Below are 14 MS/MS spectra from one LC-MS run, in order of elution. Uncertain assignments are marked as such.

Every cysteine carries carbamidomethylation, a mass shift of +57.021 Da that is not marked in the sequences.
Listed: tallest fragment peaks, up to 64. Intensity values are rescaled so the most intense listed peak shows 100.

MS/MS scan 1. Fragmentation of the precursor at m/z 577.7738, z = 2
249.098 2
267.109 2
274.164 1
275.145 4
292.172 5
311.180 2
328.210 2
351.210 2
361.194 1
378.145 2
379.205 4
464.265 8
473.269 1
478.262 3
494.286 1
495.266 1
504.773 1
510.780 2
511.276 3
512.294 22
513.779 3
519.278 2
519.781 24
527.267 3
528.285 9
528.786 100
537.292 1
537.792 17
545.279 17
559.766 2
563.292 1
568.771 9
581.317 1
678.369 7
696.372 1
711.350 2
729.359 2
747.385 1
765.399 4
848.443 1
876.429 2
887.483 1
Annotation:
b2-H2O+	274.164
b2-NH3+	275.145
b2+	292.172
y2-NH3+	311.180
y2+	328.210
a3+	351.210
b3-H2O+	361.194
b3+	379.205
y8-H3PO4++	464.265
y4-H2O+	494.286
y4-NH3+	495.266
y4+	512.294
parent-H3PO4++	528.786
b5-H3PO4+	545.279
parent-H2O++	568.771
y5-H3PO4+	581.317
y6-H3PO4+	678.369
b7-H3PO4+	729.359
y7-H3PO4+	765.399
b8-H3PO4+	876.429
Best candidate: ER(+6.02)SPS(+79.97)PSFR(+6.02) (high, 90%); or ER(+6.02)S(+79.97)PSPSFR(+6.02) (very low, 10%)
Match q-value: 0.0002
Observed mass: 1153.533 Da
Stretches of unproven order: E1-R2, P4-S5, P6-S7, F8-R9

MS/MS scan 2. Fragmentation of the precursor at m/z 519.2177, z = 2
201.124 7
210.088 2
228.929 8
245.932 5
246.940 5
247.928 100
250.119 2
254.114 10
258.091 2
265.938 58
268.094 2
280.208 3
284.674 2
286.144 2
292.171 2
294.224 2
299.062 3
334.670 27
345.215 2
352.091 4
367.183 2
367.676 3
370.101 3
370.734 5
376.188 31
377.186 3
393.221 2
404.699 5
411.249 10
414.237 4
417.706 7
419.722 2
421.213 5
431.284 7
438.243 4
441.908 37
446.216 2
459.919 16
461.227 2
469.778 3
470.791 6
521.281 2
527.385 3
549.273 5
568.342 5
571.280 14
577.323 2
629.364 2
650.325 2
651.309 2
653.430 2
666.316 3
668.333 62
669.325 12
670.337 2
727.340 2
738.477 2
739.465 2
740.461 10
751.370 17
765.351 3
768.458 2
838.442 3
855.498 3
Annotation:
y2+	280.208
y4++	286.144
y5++	334.670
b3-H2O+	352.091
b3+	370.101
y6-H3PO4++	376.188
y3+	411.249
y4+	571.280
y5-NH3+	651.309
y5+	668.333
y6-H3PO4+	751.370
Best candidate: STT(+79.97)PCMVR(+6.02) (high, 95%)
Observed mass: 1036.421 Da
Stretches of unproven order: S1-T3, V7-R8

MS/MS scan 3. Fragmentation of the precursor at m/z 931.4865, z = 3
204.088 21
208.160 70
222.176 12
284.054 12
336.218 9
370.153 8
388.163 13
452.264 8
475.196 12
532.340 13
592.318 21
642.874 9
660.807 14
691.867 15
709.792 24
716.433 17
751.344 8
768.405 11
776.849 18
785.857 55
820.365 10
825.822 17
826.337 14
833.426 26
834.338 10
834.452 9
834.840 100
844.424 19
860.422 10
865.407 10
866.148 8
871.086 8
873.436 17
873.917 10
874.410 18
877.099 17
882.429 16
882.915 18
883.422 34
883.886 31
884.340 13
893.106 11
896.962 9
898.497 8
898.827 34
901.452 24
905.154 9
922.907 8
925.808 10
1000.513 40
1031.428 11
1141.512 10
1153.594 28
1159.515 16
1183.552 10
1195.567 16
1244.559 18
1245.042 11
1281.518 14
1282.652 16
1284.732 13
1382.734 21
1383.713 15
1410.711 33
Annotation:
y2+	208.160
y3+	336.218
y5+	532.340
b6+	592.318
y13-H3PO4++	642.874
y13++	691.867
y7+	716.433
b8-H2O+	768.405
y8-H2O+	865.407
y8+	883.422
y17++	896.962
parent-H3PO4+++	898.827
b9+	901.452
parent-NH3+++	925.808
b10+	1000.513
b13+	1282.652
y13+	1382.734
b14+	1410.711
Best candidate: SSPSAR(+6.02)PPDVPGQQPQAAK(+4.03)S(+79.97)PSPVQGK(+4.03) (moderate, 80%); or SSPSAR(+6.02)PPDVPGQQPQAAK(+4.03)SPS(+79.97)PVQGK(+4.03) (very low, 10%)
Observed mass: 2791.438 Da

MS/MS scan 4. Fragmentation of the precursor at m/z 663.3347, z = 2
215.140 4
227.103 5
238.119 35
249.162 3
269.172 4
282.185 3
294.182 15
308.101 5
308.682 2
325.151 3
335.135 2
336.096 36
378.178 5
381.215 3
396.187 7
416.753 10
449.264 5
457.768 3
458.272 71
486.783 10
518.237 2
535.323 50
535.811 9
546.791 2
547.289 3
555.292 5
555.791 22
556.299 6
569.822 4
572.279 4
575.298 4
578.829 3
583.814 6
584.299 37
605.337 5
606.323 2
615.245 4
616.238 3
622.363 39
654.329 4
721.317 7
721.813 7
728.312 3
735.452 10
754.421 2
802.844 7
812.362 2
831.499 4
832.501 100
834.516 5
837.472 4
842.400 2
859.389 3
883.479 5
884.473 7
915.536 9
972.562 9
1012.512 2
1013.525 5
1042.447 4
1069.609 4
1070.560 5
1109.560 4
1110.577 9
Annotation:
b3-H2O+	238.119
internal-PGT(+79.97)	336.096
b5-H3PO4+	396.187
y8++	416.753
y9-H3PO4++	458.272
y10-H3PO4++	486.783
y11-H2O++	575.298
y12-H3PO4++	578.829
y11++	584.299
y6-NH3+	605.337
b7-H3PO4+	606.323
y6+	622.363
parent-H2O++	654.329
y7+	735.452
y8+	832.501
y9-H3PO4+	915.536
y10-H3PO4+	972.562
y9+	1013.525
y11-H3PO4+	1069.609
Best candidate: ASPGT(+79.97)PLSPGSLR(+6.02) (very high, 99%)
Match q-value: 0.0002
Observed mass: 1324.655 Da
Stretches of unproven order: A1-S2, P3-G4, S8-R13

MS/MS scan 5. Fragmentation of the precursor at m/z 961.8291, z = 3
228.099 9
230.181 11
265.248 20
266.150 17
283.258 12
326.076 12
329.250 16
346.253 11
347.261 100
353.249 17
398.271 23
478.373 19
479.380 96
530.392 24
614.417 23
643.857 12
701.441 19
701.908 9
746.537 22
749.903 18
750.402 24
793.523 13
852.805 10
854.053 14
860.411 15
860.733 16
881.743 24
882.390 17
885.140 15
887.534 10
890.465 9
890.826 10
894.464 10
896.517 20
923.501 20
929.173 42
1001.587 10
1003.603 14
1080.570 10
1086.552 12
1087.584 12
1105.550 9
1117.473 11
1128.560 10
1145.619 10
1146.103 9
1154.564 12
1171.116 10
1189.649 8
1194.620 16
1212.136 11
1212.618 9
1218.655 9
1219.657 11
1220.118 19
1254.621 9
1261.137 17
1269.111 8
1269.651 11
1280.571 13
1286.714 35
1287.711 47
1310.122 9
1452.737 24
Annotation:
b2+	230.181
y2-H2O+	265.248
internal-PPA	266.150
y2+	283.258
internal-PVK(+4.03)	329.250
b4+	398.271
y4+	479.380
y7+	746.537
y13++	749.903
y13++ isotope	750.402
y8-NH3+	896.517
parent-H3PO4+++	929.173
b10+	1003.603
y21-H3PO4++	1146.103
y22-H3PO4++	1194.620
b13-H3PO4+	1287.711
Best candidate: K(+4.03)PPAPPSPVQSQS(+79.97)PSTNWS(+79.97)PAVPVK(+4.03)K(+4.03) (low, 40%); or K(+4.03)PPAPPSPVQSQS(+79.97)PS(+79.97)TNWSPAVPVK(+4.03)K(+4.03) (very low, 15%); or K(+4.03)PPAPPSPVQS(+79.97)QSPSTNWS(+79.97)PAVPVK(+4.03)K(+4.03) (very low, 10%); or K(+4.03)PPAPPS(+79.97)PVQSQSPSTNWS(+79.97)PAVPVK(+4.03)K(+4.03) (very low, 10%)
Observed mass: 2882.465 Da

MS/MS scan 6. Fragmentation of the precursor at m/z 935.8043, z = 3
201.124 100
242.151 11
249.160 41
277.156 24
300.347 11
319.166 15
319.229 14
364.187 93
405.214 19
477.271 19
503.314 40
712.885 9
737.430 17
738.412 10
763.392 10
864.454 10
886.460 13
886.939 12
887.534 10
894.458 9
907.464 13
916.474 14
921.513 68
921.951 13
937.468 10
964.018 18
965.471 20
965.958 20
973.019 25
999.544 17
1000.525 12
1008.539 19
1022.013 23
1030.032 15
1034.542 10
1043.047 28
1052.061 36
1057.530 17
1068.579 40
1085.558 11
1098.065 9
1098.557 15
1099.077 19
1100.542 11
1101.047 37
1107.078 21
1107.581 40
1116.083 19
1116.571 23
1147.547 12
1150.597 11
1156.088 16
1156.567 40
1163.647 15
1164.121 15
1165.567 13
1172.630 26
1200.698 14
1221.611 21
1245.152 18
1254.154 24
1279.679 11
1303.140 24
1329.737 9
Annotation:
b2+	201.124
internal-LQ	242.151
internal-YL-CO	249.160
internal-YL	277.156
y3+	319.229
b3+	364.187
internal-YLQ	405.214
b4+	477.271
y5+	503.314
y7+	737.430
b7+	763.392
y18-H3PO4++	916.474
y9+	921.513
y17++	921.951
y18++	965.471
y19-H3PO4++	973.019
y20-H3PO4++	1008.539
y19++	1022.013
b20-H3PO4++	1034.542
y21-H3PO4++	1052.061
y20++	1057.530
y10+	1068.579
y21++	1101.047
y22-H3PO4++	1116.083
y22-NH3++	1156.567
y23-H3PO4++	1172.630
y11+	1200.698
y23++	1221.611
y24-H3PO4++	1254.154
y24++	1303.140
y12+	1329.737
Best candidate: TVYLQSALSSSTS(+79.97)AEK(+4.03)FPSPHPSPAK(+4.03) (very low, 25%); or TVYLQSALSS(+79.97)STSAEK(+4.03)FPSPHPSPAK(+4.03) (very low, 25%); or TVYLQSALSSS(+79.97)TSAEK(+4.03)FPSPHPSPAK(+4.03) (very low, 25%); or TVYLQSALSSST(+79.97)SAEK(+4.03)FPSPHPSPAK(+4.03) (very low, 15%)
Observed mass: 2804.391 Da

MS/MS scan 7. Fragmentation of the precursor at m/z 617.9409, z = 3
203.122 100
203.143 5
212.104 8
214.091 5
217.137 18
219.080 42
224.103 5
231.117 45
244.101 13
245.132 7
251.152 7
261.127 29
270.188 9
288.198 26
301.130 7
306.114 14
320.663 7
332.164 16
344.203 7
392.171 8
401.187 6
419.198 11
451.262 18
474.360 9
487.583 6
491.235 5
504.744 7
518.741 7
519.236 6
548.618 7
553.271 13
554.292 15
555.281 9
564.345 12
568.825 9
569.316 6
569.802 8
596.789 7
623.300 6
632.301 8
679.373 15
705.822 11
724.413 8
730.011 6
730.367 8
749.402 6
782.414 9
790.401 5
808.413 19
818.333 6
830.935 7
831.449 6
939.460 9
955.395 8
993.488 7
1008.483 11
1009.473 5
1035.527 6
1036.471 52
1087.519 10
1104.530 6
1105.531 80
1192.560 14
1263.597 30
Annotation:
a2+	203.122
internal-ML-CO	217.137
internal-M(+15.99)A	219.080
b2+	231.117
internal-ML	245.132
internal-LM(+15.99)	261.127
y2-H2O+	270.188
y2+	288.198
internal-YH	301.130
internal-M(+15.99)AS	306.114
internal-LM(+15.99)A	332.164
b3+	344.203
internal-MLM(+15.99)	392.171
internal-LM(+15.99)AS	419.198
y3+	451.262
b4+	491.235
y8-H3PO4++	504.744
y9-H3PO4++	553.271
y4+	564.345
y10-H3PO4++	596.789
y11-H3PO4++	632.301
y5+	679.373
y12-H3PO4++	705.822
y6-H2O+	790.401
y6+	808.413
y7+	939.460
y8-H3PO4+	1008.483
y9-H3PO4+	1105.531
y10-H3PO4+	1192.560
y11-H3PO4+	1263.597
Best candidate: VMLM(+15.99)ASPS(+79.97)MEDLYHK(+4.03) (very high, 99%)
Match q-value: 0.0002
Observed mass: 1850.801 Da
Stretches of unproven order: V1-M2, A5-S8, H14-K15

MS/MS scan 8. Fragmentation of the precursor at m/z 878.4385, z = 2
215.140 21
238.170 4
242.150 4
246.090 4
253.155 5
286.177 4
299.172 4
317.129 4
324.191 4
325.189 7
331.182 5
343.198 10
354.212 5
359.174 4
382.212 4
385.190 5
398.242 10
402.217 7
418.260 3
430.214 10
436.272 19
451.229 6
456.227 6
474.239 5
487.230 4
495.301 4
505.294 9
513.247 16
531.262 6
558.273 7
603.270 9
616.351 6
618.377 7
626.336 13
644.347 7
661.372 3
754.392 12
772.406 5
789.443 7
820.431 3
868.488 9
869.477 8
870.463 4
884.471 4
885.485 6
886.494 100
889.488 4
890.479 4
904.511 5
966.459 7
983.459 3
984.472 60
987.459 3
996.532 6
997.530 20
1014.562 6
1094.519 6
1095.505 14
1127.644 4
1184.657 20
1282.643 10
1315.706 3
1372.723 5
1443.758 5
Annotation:
b2+	215.140
y2+	238.170
internal-LQ	242.150
internal-GMG	246.090
b3+	286.177
internal-GLQ	299.172
internal-AGMG	317.129
b4-H2O+	325.189
b4+	343.198
internal-GMGL	359.174
internal-PGNI	382.212
y4-H2O+	418.260
internal-MGLQ	430.214
y4+	436.272
b5-H2O+	456.227
b5+	474.239
y5-H3PO4+	505.294
b6-H2O+	513.247
b6+	531.262
y5+	603.270
a7+	616.351
y6-H3PO4+	618.377
b7-H2O+	626.336
b7+	644.347
b8-H2O+	754.392
b8+	772.406
y8-H3PO4+	789.443
y9-H3PO4+	886.494
y9-H2O+	966.459
y9+	984.472
y10-H3PO4+	1014.562
y10-H2O+	1094.519
y10-NH3+	1095.505
y11-H3PO4+	1127.644
y12-H3PO4+	1184.657
y12+	1282.643
y13-H3PO4+	1315.706
y14-H3PO4+	1372.723
y15-H3PO4+	1443.758
Best candidate: TLAGMGLQPGNIS(+79.97)PTSK(+4.03) (very high, 99%)
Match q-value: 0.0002
Observed mass: 1754.862 Da
Stretches of unproven order: T1-L2, P9-I12, P14-T15, S16-K17

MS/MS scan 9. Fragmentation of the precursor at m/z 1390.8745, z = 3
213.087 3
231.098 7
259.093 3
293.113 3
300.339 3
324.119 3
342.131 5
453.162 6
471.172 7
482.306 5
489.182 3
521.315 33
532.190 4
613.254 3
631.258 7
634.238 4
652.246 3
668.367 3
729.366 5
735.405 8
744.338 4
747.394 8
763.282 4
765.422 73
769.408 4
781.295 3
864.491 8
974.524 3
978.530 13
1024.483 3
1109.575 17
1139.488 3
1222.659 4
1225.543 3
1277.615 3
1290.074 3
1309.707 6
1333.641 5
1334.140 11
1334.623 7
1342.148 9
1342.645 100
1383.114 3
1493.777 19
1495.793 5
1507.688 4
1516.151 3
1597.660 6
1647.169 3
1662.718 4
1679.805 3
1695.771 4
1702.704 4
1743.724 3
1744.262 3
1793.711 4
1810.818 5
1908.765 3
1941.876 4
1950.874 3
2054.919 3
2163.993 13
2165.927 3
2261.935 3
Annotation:
a2+	231.098
b2+	259.093
b3-H2O+	342.131
b4-H2O+	471.172
y4+	482.306
b4+	489.182
b5-H2O+	634.238
b5+	652.246
y6+	668.367
y14++	747.394
b6-H2O+	763.282
y7+	765.422
b6+	781.295
y8+	864.491
y9+	978.530
y10+	1109.575
y11+	1222.659
y12+	1309.707
y14+	1493.777
Best candidate: EETEYEYS(+79.97)GSEEEDDS(+79.97)HGEEGEPSSIMNVPGESTLR(+6.02) (very low, 30%); or EETEYEYS(+79.97)GS(+79.97)EEEDDSHGEEGEPSSIMNVPGESTLR(+6.02) (very low, 20%); or EETEYEYSGS(+79.97)EEEDDS(+79.97)HGEEGEPSSIMNVPGESTLR(+6.02) (very low, 20%); or EETEYEY(+79.97)SGSEEEDDS(+79.97)HGEEGEPSSIMNVPGESTLR(+6.02) (very low, 5%)
Observed mass: 4169.602 Da

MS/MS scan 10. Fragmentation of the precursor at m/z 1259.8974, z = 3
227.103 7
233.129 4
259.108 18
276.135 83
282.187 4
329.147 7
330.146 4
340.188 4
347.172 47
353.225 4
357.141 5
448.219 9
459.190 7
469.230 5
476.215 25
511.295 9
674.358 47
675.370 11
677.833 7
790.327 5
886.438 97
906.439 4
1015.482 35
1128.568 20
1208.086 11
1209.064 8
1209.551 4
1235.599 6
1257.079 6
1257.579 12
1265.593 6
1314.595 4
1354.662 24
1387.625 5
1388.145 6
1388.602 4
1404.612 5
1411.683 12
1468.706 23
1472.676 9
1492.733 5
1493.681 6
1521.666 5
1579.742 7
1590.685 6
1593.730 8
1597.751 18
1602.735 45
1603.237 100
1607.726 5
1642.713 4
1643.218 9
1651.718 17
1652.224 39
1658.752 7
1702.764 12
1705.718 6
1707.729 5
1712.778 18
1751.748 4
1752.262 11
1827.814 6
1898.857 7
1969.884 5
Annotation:
internal-EP	227.103
b2-NH3+	259.108
b2+	276.135
y2+	282.187
internal-QAE	329.147
b3-NH3+	330.146
internal-PEL	340.188
b3+	347.172
y3+	353.225
a4+	448.219
b4-NH3+	459.190
internal-PELE	469.230
b4+	476.215
y5+	511.295
y6+	674.358
y12++	677.833
y8+	886.438
b8+	906.439
y9+	1015.482
y10+	1128.568
y23-H3PO4++	1208.086
y23++	1257.079
y23++ isotope	1257.579
y24-H3PO4++	1265.593
y12+	1354.662
y26-H3PO4++	1387.625
y13+	1411.683
y14+	1468.706
y28-H3PO4++	1472.676
y28++	1521.666
y15-H2O+	1579.742
y15+	1597.751
y30-H3PO4++	1602.735
y30-H3PO4++ isotope	1603.237
y30-H2O++	1642.713
y30-NH3++	1643.218
y30++	1651.718
y30++ isotope	1652.224
y31-NH3++	1707.729
y16+	1712.778
y17+	1827.814
y18+	1898.857
y19+	1969.884
Best candidate: FQAEPYGLEDDTR(+6.02)S(+79.97)LAADDEGGPELEPDYGTATR(+6.02) (low, 60%); or FQAEPYGLEDDT(+79.97)R(+6.02)SLAADDEGGPELEPDYGTATR(+6.02) (low, 40%)
Observed mass: 3776.670 Da

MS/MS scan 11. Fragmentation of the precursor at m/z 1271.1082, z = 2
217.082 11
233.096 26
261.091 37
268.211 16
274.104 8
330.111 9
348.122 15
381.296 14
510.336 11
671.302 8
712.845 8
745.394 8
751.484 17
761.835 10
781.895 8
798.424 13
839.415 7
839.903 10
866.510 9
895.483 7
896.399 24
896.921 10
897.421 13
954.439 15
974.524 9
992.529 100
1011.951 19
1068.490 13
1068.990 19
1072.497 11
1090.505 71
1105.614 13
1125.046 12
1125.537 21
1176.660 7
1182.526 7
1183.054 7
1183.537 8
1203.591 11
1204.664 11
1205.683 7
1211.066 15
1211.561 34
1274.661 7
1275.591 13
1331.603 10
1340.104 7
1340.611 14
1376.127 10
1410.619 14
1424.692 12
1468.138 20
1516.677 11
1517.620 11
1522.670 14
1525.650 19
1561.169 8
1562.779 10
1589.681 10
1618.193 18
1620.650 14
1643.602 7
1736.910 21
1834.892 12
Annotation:
y8-H3PO4+	798.424
y9-H3PO4+	895.483
y8+	896.399
y10-H3PO4+	992.529
y10-H2O+	1072.497
y10+	1090.505
y11-H3PO4+	1105.614
y23-H2O++	1125.537
y12-H3PO4+	1176.660
y11+	1203.591
y18-H3PO4+	1736.910
y18+	1834.892
Best candidate: VSSSSGTTPFSSAAALPPGSYAS(+79.97)LGR(+6.02) (low, 45%); or VSSSSGTTPFSSAAALPPGS(+79.97)YASLGR(+6.02) (very low, 10%)
Observed mass: 2540.202 Da

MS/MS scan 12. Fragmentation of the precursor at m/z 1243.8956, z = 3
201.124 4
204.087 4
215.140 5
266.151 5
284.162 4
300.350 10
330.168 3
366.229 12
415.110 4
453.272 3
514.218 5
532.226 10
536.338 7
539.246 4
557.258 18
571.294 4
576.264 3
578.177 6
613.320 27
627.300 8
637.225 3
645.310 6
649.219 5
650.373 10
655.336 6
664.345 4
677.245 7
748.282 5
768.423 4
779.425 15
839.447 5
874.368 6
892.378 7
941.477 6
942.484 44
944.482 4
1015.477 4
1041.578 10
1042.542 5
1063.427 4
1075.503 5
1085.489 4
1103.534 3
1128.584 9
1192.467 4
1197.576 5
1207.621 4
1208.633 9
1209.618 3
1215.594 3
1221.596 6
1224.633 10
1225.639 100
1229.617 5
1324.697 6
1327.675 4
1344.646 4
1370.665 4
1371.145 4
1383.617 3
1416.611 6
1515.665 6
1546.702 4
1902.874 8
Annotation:
internal-IS	201.124
b2+	215.140
internal-VPS-H2O	266.151
internal-VPS	284.162
b3+	330.168
y3+	366.229
internal-PLLE	453.272
b5-H2O+	514.218
b5+	532.226
y5+	536.338
internal-PSVYE	576.264
y11++	613.320
b6-H2O+	627.300
b6+	645.310
y6+	650.373
y7+	779.425
b8-H2O+	874.368
b8+	892.378
y8+	942.484
y10+	1128.584
b11-H2O+	1197.576
y11-H2O+	1207.621
y11-NH3+	1208.633
b11+	1215.594
y11+	1225.639
y12+	1324.697
b12+	1344.646
y25-H3PO4++	1370.665
y24++	1371.145
b14+	1546.702
Best candidate: TLDSDISCPLLESDLAYS(+79.97)DDDVPSVYENGLSQK(+4.03) (high, 85%); or TLDSDISCPLLESDLAY(+79.97)SDDDVPSVYENGLSQK(+4.03) (very low, 5%); or TLDSDISCPLLES(+79.97)DLAYSDDDVPSVYENGLSQK(+4.03) (very low, 5%)
Observed mass: 3728.665 Da
Stretches of unproven order: T1-L2, S4-D5, S7-C8, S13-D14, L15-D21, S24-V25, G29-L30, S31-K33

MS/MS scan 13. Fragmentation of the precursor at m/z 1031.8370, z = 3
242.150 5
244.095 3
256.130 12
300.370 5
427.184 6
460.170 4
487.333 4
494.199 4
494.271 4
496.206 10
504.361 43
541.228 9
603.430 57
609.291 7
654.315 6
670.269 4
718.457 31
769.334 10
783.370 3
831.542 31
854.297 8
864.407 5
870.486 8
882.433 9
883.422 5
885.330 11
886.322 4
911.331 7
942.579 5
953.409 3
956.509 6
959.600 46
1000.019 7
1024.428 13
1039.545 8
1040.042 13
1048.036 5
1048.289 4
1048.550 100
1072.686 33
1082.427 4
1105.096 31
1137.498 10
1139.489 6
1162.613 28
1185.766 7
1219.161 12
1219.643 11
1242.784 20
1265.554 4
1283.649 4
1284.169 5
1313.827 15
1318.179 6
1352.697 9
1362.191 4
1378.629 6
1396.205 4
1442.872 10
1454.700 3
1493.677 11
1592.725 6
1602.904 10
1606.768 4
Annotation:
internal-LQ	242.150
b3-H2O+	256.130
y4-NH3+	487.333
internal-PSGDH	494.199
y4+	504.361
y5+	603.430
y6+	718.457
y7+	831.542
y15++	870.486
b8+	885.330
y8-NH3+	942.579
y17++	956.509
y8+	959.600
y18++	1000.019
y19-H2O++	1039.545
y19-NH3++	1040.042
y19++	1048.550
y9+	1072.686
y20++	1105.096
y21++	1162.613
y10+	1185.766
y11+	1242.784
y12+	1313.827
y24-H3PO4++	1318.179
y13+	1442.872
y14+	1602.904
Best candidate: VSSSS(+79.97)ELDLPSGDHCEAGLLQLDVPLLR(+6.02) (low, 60%); or VS(+79.97)SSSELDLPSGDHCEAGLLQLDVPLLR(+6.02) (very low, 15%); or VSS(+79.97)SSELDLPSGDHCEAGLLQLDVPLLR(+6.02) (very low, 15%); or VSSS(+79.97)SELDLPSGDHCEAGLLQLDVPLLR(+6.02) (very low, 10%)
Observed mass: 3092.489 Da

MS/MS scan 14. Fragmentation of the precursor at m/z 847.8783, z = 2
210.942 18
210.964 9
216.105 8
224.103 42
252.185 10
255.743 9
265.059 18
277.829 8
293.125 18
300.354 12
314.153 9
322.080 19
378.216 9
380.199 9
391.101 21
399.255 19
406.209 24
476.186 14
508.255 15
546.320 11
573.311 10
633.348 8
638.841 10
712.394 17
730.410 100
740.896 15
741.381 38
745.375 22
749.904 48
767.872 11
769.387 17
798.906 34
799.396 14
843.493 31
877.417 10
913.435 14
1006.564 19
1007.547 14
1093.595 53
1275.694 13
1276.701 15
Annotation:
b3-H3PO4+	224.103
y2+	252.185
b2+	265.059
b3+	322.080
b4-H3PO4+	391.101
y3+	399.255
y4+	546.320
y5+	633.348
y6-H2O+	712.394
y6+	730.410
y7+	843.493
y8+	1006.564
y9+	1093.595
y11-H3PO4+	1275.694
y11-H3PO4+ isotope	1276.701
Best candidate: S(+79.97)PGS(+79.97)ISYLPSFFTK(+4.03) (very high, 99%)
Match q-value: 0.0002
Observed mass: 1693.742 Da
Stretches of unproven order: S1-P2, S4-I5, T13-K14

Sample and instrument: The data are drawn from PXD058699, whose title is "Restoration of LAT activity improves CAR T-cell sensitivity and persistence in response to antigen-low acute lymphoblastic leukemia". Species: Homo sapiens. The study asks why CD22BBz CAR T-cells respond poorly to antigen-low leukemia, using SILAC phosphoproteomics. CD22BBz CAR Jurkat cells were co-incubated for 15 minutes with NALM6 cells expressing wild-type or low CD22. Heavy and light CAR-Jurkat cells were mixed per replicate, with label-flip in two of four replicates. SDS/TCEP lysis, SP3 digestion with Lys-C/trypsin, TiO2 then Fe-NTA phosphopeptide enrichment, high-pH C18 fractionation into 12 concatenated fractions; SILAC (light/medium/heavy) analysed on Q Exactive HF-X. Digest: trypsin. Recorded with HCD fragmentation (instrument: Q Exactive HF-X).